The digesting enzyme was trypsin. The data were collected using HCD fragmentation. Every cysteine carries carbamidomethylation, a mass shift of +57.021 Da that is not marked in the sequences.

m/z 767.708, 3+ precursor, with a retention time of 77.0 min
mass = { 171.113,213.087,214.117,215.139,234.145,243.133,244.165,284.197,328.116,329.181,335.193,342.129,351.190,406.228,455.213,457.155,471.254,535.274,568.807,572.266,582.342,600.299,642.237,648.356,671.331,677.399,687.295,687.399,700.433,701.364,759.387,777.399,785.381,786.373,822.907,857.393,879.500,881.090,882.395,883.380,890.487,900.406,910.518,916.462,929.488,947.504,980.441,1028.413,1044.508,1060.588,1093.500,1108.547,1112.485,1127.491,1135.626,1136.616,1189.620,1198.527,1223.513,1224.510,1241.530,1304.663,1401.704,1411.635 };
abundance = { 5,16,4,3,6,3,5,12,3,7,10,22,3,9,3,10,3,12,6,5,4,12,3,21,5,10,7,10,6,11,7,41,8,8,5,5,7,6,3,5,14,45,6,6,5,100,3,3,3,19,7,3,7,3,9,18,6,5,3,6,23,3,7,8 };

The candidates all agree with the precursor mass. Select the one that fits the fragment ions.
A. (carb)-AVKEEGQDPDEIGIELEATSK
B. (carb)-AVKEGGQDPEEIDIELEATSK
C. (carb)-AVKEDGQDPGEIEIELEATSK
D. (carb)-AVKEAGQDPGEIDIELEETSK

Chosen: A ((carb)-AVKEEGQDPDEIGIELEATSK). b and y ions that find a matching peak: 24 for A, 12 for B, 12 for C and 6 for D.

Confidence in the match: 99%
Ion assignments:
- int(IG), 171.11
- int(DP), 213.09
- b2, 214.12
- int(EI-CO), 215.14
- y2, 234.15
- int(EI), 243.13
- int(IGI), 284.20
- int(DPD), 328.12
- y3, 335.19
- int(PDE), 342.13
- y4, 406.23
- int(PDEI), 455.21
- int(DPDE), 457.16
- b4, 471.25
- y5, 535.27
- b5, 600.30
- y6, 648.36
- y13^2, 701.36
- y7-H2O, 759.39
- y7, 777.40
- b7, 785.38
- y15^2, 822.91
- b8-H2O, 882.40
- b8-NH3, 883.38
- y8, 890.49
- b8, 900.41
- y9-H2O, 929.49
- y9, 947.50
- y18^2, 980.44
- y19^2, 1044.51
- y10, 1060.59
- b10, 1112.49
- y11, 1189.62
- b11-H2O, 1223.51
- b11-NH3, 1224.51
- b11, 1241.53
- y12, 1304.66
- y13, 1401.70
- b13, 1411.64